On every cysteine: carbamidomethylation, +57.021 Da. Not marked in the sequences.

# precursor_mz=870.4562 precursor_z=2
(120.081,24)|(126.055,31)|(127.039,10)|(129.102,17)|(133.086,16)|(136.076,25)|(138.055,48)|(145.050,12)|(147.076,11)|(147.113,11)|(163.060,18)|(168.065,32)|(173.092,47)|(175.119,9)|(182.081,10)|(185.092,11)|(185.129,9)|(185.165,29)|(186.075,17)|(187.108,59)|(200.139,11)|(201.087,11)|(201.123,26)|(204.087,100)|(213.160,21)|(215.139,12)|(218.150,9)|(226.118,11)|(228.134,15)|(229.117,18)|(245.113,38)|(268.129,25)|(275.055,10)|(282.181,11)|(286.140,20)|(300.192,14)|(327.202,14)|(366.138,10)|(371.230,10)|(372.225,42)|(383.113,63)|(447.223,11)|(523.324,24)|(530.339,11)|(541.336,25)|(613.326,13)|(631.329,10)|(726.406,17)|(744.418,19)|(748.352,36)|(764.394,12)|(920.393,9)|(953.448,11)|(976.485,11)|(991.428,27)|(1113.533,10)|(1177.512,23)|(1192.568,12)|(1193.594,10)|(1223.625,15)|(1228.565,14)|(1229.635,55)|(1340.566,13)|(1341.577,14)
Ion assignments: [(120.081, "imm(F)"), (129.102, "y1-18"), (147.113, "y1"), (185.165, "a2"), (200.139, "y2-18"), (201.123, "y2-17"), (213.160, "b2"), (218.150, "y2"), (282.181, "b3-18"), (300.192, "b3"), (372.225, "y4"), (976.485, "y9"), (1113.533, "y10"), (1228.565, "y11")]
Sequences that fit:
* LVSLVDHFNQNTPGAK [confident, 99%]
Modified residues: none
Chemical formula: C77H122N22O24
Precursor neutral mass: 1738.898 Da
Order not fixed by the main ion series: L1-V2, L4-V5, F8-T12, P13-G14

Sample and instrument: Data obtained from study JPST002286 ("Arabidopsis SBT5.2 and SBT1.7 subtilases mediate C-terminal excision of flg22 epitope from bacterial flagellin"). Sample details: organism: Arabidopsis thaliana; strain: Columbia; material: leaf apoplastic fluid; genotype: wild type; extract: Lys-C/trypsin digest. Proteolysis was carried out with trypsin. Mass spectrometer: Q Exactive. Fragmentation method: HCD.